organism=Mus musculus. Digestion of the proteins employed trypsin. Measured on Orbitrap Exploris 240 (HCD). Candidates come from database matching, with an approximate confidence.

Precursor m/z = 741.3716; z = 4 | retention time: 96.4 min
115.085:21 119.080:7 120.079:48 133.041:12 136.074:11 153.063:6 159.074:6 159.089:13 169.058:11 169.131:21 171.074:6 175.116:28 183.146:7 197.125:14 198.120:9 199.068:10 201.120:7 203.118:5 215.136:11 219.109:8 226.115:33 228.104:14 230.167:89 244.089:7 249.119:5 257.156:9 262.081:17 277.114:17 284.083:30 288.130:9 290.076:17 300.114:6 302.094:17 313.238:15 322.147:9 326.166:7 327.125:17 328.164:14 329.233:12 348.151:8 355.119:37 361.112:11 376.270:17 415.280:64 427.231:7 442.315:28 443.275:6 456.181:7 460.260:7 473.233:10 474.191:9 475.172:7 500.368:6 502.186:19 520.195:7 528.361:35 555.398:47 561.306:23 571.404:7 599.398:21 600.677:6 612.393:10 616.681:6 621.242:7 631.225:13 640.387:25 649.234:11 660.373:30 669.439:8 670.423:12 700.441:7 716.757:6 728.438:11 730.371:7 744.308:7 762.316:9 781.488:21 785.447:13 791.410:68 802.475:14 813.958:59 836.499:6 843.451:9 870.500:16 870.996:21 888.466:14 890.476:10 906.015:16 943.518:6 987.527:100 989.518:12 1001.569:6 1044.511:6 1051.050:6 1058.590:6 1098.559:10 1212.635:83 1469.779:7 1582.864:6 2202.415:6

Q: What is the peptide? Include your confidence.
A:
* EGDAFELTC[+57.0215]EAIGK[+229.1629]PQPVMVTWVR | 0.99

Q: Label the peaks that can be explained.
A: Imm-F = 120.079 | Imm-C(cam) = 133.041 | a2 = 159.074 | Imm-W = 159.089 | b2-H2O = 169.058 | internal-PV-CO = 169.131 | y1 = 175.116 | internal-PV = 197.125 | internal-PQ-CO = 198.120 | internal-VT = 201.120 | internal-LT = 215.136 | internal-AF = 219.109 | internal-PQ = 226.115 | cleaved tag = 230.167 | internal-GDA = 244.089 | internal-FE-CO = 249.119 | y2-NH3 = 257.156 | internal-TC[+57.0215] = 262.081 | internal-FE = 277.114 | b3-H2O = 284.083 | internal-TW = 288.130 | internal-C[+57.0215]E = 290.076 | b3 = 302.094 | internal-PVM = 328.164 | internal-AFE = 348.151 | b4-H2O = 355.119 | internal-C[+57.0215]EA = 361.112 | internal-GK[+229.1629] = 415.280 | internal-PVMV = 427.231 | y3 = 460.260 | internal-C[+57.0215]EAI = 474.191 | b5-H2O = 502.186 | b5 = 520.195 | internal-IGK[+229.1629] = 528.361 | y4 = 561.306 | internal-AIGK[+229.1629] = 599.398 | a6 = 621.242 | b6-H2O = 631.225 | internal-GK[+229.1629]PQ = 640.387 | b6 = 649.234 | y5 = 660.373 | b7-H2O = 744.308 | b7 = 762.316 | y11 2+ = 785.447 | y6 = 791.410 | y12 2+ = 813.958 | y13 2+ = 870.500 | y13 2+ isotope = 870.996 | y7 = 890.476 | y14 2+ = 906.015 | y8 = 987.527 | y9-NH3 = 1098.559 | y10 = 1212.635

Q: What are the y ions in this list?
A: y1, y3, y4, y5, y6, y7, y8, y10, y11, y12, y13 and y14.

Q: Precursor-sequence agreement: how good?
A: We calculate m/z 741.3806, so the error is -12.1 ppm.